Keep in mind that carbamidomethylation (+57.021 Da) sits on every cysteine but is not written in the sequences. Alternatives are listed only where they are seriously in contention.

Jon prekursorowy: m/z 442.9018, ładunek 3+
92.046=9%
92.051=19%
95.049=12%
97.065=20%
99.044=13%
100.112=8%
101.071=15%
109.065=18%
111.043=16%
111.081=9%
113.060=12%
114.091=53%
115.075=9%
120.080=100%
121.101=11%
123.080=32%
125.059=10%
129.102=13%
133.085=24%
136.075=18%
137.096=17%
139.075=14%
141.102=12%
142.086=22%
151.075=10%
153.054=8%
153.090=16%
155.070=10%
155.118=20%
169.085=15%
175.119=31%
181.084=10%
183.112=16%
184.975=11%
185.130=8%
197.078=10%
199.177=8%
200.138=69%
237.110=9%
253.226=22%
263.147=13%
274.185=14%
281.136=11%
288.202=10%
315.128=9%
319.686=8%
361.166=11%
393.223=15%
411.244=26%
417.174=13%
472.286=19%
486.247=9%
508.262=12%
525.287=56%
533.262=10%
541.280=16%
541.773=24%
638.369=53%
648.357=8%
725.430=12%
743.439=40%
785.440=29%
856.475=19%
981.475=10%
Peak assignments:
175.119,y1 +R
274.185,y2 +V
411.244,y3 +H
525.287,y4 +N
263.147,y4²⁺
638.369,y5 +L
319.686,y5²⁺
785.440,y6 +F
393.223,y6²⁺
856.475,y7 +A
486.247,y8²⁺ +D
508.262,y4-NH3
541.280,y9-H2O²⁺
541.773,y9-NH3²⁺
200.138,a2
315.128,QDA internal
101.071,imm(Q)
120.080,imm(F)
Putative peptide: NLQDAFLNHVR
ID confidence: 0.99
Modifications: none; Monoisotopic mass: 1325.6840 Da; Error: -0.3 ppm; Bonds covered: 8 of 10

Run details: Sample details: organism: bacterioplankton community (unclassified bacteria); material: seawater, 0.2-3 µm filter fraction (free-living bacteria); setting: coastal North Sea, 1 m depth, spring phytoplankton bloom; time: sampling day 7; time of day: 9 pm (late); fraction: gel slice 20. Protease used: trypsin. The fragmentation method was HCD, and the measurements were made on Q Exactive.